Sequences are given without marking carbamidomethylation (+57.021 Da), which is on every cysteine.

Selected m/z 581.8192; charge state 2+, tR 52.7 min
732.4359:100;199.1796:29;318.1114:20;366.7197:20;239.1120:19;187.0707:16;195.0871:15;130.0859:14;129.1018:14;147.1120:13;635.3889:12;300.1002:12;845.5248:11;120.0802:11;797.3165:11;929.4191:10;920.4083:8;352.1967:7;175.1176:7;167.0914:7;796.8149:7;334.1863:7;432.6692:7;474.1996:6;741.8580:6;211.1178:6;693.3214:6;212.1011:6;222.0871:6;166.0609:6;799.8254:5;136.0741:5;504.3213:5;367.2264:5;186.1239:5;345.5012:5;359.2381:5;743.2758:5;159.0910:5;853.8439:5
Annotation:
175.1176,y_1
359.2381,y_3
635.3889,y_5
732.4359,y_6
366.7197,y_6(2+)
845.5248,y_7
187.0707,b_2
318.1114,b_3
300.1002,b_3-H2O
136.0741,imm(Y)
Proposed sequence: EGMLPYILAR (99%)
Calculated mass: 1161.6216 Da
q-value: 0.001
From protein: Arf-GAP domain-containing protein (git-1, Q19467)
Residues: 199-208
Organism: Caenorhabditis elegans
Neutral mass: 1161.624 Da
Order taken from the database: E1-G2, Y6-I7, L8-A9

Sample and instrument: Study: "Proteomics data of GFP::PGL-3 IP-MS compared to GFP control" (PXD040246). Sample origin: Caenorhabditis elegans. Conditions of this sample: material: embryos; treatment: heat stress (26 °C); extract: GFP-Trap immunoprecipitation. Protease used: trypsin. Acquisition details: instrument Orbitrap Exploris 480, fragmentation HCD.